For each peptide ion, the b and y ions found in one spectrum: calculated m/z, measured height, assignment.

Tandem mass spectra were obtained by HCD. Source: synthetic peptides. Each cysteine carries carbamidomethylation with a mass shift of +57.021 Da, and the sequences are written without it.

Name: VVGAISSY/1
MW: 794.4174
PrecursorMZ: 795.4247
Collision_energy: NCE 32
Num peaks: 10
182.08 14 y1
199.14 22 b2
256.17 66 b3
269.11 19 y2
327.20 100 b4
356.15 14 y3
440.29 15 b5
469.23 5 y4
527.32 3 b6
597.29 1 y6

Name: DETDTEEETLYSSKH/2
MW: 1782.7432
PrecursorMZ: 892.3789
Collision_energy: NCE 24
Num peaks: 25
156.08 55 y1
245.08 54 b2
284.17 9 y2
346.12 16 b3
371.20 17 y3
458.24 58 y4
461.15 19 b4
562.20 22 b5
621.30 61 y5
662.31 31 y11++
691.24 11 b6
719.82 29 y12++
734.38 23 y6
770.34 100 y13++
820.28 9 b7
834.87 32 y14++
835.43 33 y7
949.33 13 b8
964.47 30 y8
1050.37 12 b9
1093.52 40 y9
1163.46 8 b10
1222.56 31 y10
1323.61 15 y11
1438.63 6 y12

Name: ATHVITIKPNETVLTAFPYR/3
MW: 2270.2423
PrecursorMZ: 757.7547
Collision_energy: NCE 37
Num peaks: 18
175.12 47 y1
310.15 100 b3
409.22 56 b4
435.24 16 y3
522.30 19 b5
582.30 31 y4
623.35 22 b6
653.34 57 y5
754.39 66 y6
768.41 19 y13++
867.47 65 y7
932.02 20 y16++
966.54 41 y8
981.56 14 y17++
1067.59 17 y9
1196.63 17 y10
1407.73 100 y12
1535.82 19 y13

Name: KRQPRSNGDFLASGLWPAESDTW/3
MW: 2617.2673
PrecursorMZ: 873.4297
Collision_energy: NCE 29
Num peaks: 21
205.10 19 y1
285.20 1 b2
306.14 17 y2
508.20 1 y4
520.27 13 b9++
593.81 2 b10++
637.25 1 y5
650.35 6 b11++
685.87 8 b12++
729.38 2 b13++
757.89 13 b14++
805.34 27 y7
814.44 50 b15++
907.48 100 b16++
956.00 2 b17++
991.52 13 b18++
1039.54 2 b9
1056.04 19 b19++
1099.56 3 b20++
1157.07 21 b21++
1207.60 5 b22++

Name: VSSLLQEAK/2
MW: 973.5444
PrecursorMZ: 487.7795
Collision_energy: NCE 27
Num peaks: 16
147.11 4 y1
187.11 47 b2
218.15 8 y2
274.14 4 b3
294.67 3 y5++
347.19 7 y3
351.21 2 y6++
387.22 2 b4
394.73 4 y7++
438.25 4 y8++
475.25 22 y4
500.31 1 b5
588.34 52 y5
701.42 21 y6
788.45 100 y7
875.48 78 y8